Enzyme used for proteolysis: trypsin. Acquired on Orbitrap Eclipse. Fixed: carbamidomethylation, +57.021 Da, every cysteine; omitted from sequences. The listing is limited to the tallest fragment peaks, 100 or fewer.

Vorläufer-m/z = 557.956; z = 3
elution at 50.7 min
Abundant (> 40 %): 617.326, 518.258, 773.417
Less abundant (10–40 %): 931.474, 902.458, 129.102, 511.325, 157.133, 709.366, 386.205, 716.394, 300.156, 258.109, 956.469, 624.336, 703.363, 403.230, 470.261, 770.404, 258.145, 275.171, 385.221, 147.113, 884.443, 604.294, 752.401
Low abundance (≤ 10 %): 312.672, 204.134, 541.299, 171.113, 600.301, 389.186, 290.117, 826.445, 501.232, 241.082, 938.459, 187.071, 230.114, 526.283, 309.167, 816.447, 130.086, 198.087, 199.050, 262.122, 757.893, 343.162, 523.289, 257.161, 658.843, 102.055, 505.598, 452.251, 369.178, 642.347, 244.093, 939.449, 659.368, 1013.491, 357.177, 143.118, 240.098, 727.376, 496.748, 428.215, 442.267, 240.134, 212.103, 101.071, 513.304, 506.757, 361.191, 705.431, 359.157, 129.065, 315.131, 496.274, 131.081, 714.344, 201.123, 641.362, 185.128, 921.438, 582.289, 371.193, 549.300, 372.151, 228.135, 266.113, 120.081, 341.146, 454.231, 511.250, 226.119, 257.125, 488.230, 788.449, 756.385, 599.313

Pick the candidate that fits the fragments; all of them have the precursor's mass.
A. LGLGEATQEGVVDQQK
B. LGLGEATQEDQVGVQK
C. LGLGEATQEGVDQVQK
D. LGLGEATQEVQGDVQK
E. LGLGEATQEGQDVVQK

Answer A: LGLGEATQEGVVDQQK.

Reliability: firm
Matched peaks: 101.071 is immonium Q, 102.055 is immonium E, 129.102 is y1-H2O, 130.086 is y1-NH3, 143.118 is a2, 147.113 is y1, 171.113 is b2, 187.071 is int(GE), 212.103 is int(TQ-H2O), 228.135 is int(GLG), 230.114 is int(TQ), 240.098 is int(QE-H2O), 244.093 is int(DQ), 257.125 is int(QQ), 257.161 is y2-H2O, 258.109 is int(QE), 258.145 is y2-NH3, 275.171 is y2, 300.156 is int(LGE), 309.167 is y5^2, 315.131 is int(QEG), 341.146 is int(TQE-H2O), 343.162 is int(VDQ), 357.177 is int(GLGE), 359.157 is int(TQE), 371.193 is int(LGEA), 372.151 is int(DQQ), 385.221 is y3-H2O, 386.205 is y3-NH3, 403.230 is y3, 442.267 is a5, 452.251 is b5-H2O, 470.261 is b5, 501.232 is y4-NH3, 506.757 is y9-H2O^2, 513.304 is a6, 518.258 is y4, 523.289 is b6-H2O, 541.299 is b6, 599.313 is y5-H2O, 600.301 is y5-NH3, 617.326 is y5, 624.336 is b7-H2O, 642.347 is b7, 716.394 is y6, 752.401 is b8-H2O, 756.385 is y7-NH3, 770.404 is b8, 773.417 is y7, 884.443 is y8-H2O, 902.458 is y8, 938.459 is b10-H2O, 939.449 is b10-NH3, 956.469 is b10, 1013.491 is y9-NH3